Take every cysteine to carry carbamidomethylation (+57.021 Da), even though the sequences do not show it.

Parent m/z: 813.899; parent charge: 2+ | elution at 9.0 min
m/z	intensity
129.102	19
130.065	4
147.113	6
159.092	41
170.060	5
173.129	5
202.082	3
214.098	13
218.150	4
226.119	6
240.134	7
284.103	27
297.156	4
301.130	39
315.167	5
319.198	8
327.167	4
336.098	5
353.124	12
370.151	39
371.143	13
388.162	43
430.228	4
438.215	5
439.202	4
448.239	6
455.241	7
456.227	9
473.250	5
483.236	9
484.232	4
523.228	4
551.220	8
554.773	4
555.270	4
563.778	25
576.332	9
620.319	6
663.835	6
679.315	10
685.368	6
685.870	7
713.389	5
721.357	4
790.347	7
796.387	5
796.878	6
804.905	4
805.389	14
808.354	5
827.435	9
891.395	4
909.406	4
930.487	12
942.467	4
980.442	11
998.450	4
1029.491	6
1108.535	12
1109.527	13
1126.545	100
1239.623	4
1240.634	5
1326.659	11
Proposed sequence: WNSLPSDNHKETAK
Confidence: 0.99
PTMs: none
Backbone bonds with an ion: 12 of 13
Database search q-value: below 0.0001
Source protein: Mitochondrial import receptor subunit TOM34 (Tomm34, Q9CYG7)
Location: 158-171
Precursor neutral mass: 1625.783 Da
Assigned peaks: 129.102 is y1-H2O; 147.113 is y1; 159.092 is immonium W; 202.082 is NS internal; 218.150 is y2; 284.103 is b2-NH3; 297.156 is NSL-H2O internal; 301.130 is b2; 315.167 is NSL internal; 319.198 is y3; 370.151 is b3-H2O; 388.162 is b3; 430.228 is y4-H2O; 448.239 is y4; 483.236 is b4-H2O; 551.220 is PSDNH internal; 554.773 is y10-H2O++; 555.270 is y10-NH3++; 563.778 is y10++; 576.332 is y5; 620.319 is y11++; 663.835 is y12++; 679.315 is PSDNHK internal; 713.389 is y6; 805.389 is precursor-NH3++; 827.435 is y7; 942.467 is y8; 1029.491 is y9; 1108.535 is y10-H2O; 1109.527 is y10-NH3; 1126.545 is y10; 1239.623 is y11; 1240.634 is y11 isotope; 1326.659 is y12

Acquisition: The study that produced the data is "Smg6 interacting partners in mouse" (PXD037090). The sample was obtained from Mus musculus. Adult mouse testis lysate in nondenaturing buffer; IP with anti-SMG6, anti-SMG7 or rabbit IgG on Dynabeads Protein G; washed; nanoLC (C18, 30 min gradient) Orbitrap MS with HCD data-dependent acquisition. Peptides were produced with trypsin as the protease. MS2 spectra: HCD, acquired on LTQ Orbitrap Elite.